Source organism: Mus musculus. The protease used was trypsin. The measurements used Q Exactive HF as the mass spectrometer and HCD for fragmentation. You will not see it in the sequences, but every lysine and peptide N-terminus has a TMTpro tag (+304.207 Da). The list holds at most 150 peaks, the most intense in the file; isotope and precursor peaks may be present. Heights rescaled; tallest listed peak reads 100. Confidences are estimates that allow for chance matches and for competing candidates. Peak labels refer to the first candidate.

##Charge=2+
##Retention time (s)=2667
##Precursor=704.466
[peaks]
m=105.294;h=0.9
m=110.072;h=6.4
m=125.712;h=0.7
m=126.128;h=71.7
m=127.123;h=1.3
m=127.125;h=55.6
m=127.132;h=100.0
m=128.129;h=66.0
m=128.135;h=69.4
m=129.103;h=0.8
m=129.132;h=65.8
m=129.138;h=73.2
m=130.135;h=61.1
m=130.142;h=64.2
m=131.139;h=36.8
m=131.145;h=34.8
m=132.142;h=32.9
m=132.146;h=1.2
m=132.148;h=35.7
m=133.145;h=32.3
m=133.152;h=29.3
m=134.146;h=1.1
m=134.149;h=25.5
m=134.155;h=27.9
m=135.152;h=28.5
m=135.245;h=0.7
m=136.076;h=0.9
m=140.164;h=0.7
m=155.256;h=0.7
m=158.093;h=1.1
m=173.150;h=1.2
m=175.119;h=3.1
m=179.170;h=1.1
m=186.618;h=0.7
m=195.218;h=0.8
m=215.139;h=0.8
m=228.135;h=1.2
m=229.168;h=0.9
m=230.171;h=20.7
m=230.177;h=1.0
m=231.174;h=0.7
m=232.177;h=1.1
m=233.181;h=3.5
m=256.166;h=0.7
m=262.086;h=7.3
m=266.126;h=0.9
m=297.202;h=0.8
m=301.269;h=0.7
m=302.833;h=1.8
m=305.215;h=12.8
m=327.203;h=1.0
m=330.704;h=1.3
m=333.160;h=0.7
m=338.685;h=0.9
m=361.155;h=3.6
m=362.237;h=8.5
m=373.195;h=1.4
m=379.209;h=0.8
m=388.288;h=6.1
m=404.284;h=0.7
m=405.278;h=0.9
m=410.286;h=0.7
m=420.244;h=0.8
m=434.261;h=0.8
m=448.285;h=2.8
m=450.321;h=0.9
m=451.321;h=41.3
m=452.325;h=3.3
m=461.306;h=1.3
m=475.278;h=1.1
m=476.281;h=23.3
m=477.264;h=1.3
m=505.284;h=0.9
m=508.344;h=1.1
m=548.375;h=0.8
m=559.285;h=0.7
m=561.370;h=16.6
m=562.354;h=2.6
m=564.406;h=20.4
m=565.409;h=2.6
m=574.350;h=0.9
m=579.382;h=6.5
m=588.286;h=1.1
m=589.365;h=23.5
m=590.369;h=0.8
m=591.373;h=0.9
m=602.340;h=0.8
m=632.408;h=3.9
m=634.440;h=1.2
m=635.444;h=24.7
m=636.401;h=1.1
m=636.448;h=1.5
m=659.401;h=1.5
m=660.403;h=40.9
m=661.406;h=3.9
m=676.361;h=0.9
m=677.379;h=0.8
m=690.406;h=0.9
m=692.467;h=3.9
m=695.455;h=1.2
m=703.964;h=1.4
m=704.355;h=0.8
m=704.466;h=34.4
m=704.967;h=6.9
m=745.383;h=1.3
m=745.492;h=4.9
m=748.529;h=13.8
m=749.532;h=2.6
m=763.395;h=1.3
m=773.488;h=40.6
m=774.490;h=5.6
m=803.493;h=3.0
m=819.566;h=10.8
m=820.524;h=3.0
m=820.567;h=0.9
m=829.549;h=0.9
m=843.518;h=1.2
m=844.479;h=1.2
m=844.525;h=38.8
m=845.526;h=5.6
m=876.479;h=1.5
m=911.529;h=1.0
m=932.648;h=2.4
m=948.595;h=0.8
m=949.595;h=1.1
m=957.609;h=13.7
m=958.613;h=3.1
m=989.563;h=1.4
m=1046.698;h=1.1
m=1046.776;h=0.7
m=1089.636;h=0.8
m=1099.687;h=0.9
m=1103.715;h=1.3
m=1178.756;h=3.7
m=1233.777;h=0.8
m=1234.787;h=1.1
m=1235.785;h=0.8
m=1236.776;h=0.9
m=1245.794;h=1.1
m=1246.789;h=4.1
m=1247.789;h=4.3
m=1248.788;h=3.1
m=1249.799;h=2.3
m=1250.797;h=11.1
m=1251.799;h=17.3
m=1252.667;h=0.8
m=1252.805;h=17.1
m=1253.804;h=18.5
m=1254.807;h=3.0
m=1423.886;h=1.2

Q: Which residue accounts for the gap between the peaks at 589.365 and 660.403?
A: The distance between the peaks is 71.038, which fits the residue mass of alanine (A), 71.037.

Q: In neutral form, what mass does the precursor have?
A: 1406.917 Da, which is the difference m/z − 1.00728 multiplied by 2.

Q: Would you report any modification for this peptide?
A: No, none to report.

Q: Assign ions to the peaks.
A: 451.321 y1 +K; 564.406 y2 +I; 635.444 y3 +A; 748.529 y4 +L; 819.566 y5 +A; 410.286 y5++; 932.648 y6 +I; 1046.698 y7 +N; 362.237 b1 +G; 476.281 b2 +N; 589.365 b3 +I; 660.403 b4 +A; 773.488 b5 +L; 844.525 b6 +A; 957.609 b7 +I; 448.285 a2; 561.370 a3; 632.408 a4; 745.492 a5; 695.455 parent-H2O++; 704.466 parent++; 228.135 internal NI; 256.166 internal ALA; 305.215 whole tag; 126.128 tag reporter; 127.123 tag reporter; 127.125 tag reporter; 127.132 tag reporter; 128.129 tag reporter; 128.135 tag reporter; 129.132 tag reporter; 129.138 tag reporter; 130.135 tag reporter; 130.142 tag reporter; 131.139 tag reporter; 131.145 tag reporter; 132.142 tag reporter; 132.146 tag reporter; 132.148 tag reporter; 133.145 tag reporter; 133.152 tag reporter; 134.146 tag reporter; 134.149 tag reporter; 134.155 tag reporter; 135.152 tag reporter; 452.325 y1 isotope; 565.409 y2 isotope; 590.369 b3 isotope; 636.448 y3 isotope; 661.406 b4 isotope; 704.967 parent++ isotope; 749.532 y4 isotope; 774.490 b5 isotope; 820.567 y5 isotope; 845.526 b6 isotope; 958.613 b7 isotope

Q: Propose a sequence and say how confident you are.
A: GNIALAIK (very high, 99%)

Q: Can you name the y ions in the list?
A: y1, y2, y3, y4, y5, y6 and y7.

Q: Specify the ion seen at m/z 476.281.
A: The peak at m/z 476.281 belongs to b2, i.e. the first 2 residues (GN), charge 1+.